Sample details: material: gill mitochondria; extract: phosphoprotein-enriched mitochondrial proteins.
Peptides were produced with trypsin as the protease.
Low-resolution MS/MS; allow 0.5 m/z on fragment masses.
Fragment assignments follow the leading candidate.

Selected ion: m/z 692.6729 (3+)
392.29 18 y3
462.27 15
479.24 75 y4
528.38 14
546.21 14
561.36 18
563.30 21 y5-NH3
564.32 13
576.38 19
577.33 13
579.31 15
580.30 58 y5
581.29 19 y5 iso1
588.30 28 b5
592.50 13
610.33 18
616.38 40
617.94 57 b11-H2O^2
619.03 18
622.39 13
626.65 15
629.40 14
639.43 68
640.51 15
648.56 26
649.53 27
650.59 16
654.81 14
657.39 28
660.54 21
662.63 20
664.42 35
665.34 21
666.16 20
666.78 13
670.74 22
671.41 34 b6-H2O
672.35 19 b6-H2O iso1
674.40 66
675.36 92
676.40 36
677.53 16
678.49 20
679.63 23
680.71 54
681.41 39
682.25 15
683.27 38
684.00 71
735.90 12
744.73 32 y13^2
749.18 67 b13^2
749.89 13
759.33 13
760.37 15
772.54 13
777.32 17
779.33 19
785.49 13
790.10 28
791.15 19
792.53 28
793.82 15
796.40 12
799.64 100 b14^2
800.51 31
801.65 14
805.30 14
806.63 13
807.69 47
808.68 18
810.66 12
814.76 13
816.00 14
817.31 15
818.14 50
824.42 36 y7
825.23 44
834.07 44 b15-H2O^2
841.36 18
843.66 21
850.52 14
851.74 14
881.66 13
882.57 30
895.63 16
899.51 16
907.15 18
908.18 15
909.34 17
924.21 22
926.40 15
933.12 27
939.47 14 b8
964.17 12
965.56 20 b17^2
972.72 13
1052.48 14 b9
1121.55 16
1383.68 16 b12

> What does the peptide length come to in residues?
A total of 18 residues.

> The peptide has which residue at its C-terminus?
Lysine, symbol K.

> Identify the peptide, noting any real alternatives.
MDDLLTSYISLMLTSMNK (99%)

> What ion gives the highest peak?
The signal at m/z 799.64 is annotated b14^2: the first 14 residues (MDDLLTSYISLMLT), charge 2+.

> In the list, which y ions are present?
y3, y4, y5, y7 and y13.

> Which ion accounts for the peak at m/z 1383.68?
At m/z 1383.68: b12, corresponding to the first 12 residues (MDDLLTSYISLM), charge 1+.